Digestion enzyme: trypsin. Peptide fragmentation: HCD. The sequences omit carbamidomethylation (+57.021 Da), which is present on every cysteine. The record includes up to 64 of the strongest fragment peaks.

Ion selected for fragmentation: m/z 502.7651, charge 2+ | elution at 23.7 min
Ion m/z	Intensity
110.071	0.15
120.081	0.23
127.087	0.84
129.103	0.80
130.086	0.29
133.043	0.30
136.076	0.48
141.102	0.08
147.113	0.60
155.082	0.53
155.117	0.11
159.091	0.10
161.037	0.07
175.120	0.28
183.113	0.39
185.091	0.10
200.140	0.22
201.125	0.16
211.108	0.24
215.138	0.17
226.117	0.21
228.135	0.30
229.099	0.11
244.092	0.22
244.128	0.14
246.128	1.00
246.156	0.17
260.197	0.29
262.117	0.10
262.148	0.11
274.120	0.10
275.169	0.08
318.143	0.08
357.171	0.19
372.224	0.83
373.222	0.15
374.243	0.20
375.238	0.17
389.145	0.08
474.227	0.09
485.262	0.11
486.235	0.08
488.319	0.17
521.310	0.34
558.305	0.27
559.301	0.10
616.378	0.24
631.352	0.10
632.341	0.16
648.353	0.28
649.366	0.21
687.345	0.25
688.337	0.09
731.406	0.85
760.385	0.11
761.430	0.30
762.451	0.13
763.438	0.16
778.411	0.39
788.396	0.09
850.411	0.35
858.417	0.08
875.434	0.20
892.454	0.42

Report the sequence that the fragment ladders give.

The precursor ion at m/z 502.7651 carries charge 2+, so its neutral mass is 1003.516 Da.

Reading the y ions from the C-terminus, with water plus a proton (19.018) as the start:
y1 175.120: +156.102 = R
y2 262.148: +87.028 = S
y3 375.238: +113.090 = L/I
y4 488.319: +113.081 = L/I
y5 616.378: +128.059 = Q
y6 731.406: +115.028 = D
Final y -> MH+: 273.12 = a gap that fits C(+57.02) + L/I, or S + W (order open)

b series, read from the N-terminus, starting from a proton (1.007):
b2 274.120: +273.113 = a gap that fits C(+57.02) + L/I, or S + W (order open)
b3 389.145: +115.025 = D

These steps get as far as [gap 273.113]DQLLSR, leaving the gaps open. Read L as L or I.

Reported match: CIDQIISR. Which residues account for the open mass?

Gap 273.113 -> C(cam)I (273.115)
Whole peptide: calculated 1003.512 Da, measured 1003.516.

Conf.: 0.99
Ions assigned: a1 = 133.043; y1 = 175.120; a2 = 246.128; y2 = 262.148; b2 = 274.120; y3 = 375.238; b3 = 389.145; y4 = 488.319; y5 = 616.378; y6 = 731.406
Probably mixed in: GPYEWPGAK, 2+, precursor 502.75. Ions: y1 = 147.113; b2 = 155.082; y3 = 275.169; b3 = 318.143; y4 = 372.224; y5 = 558.305; y6 = 687.345; y7 = 850.411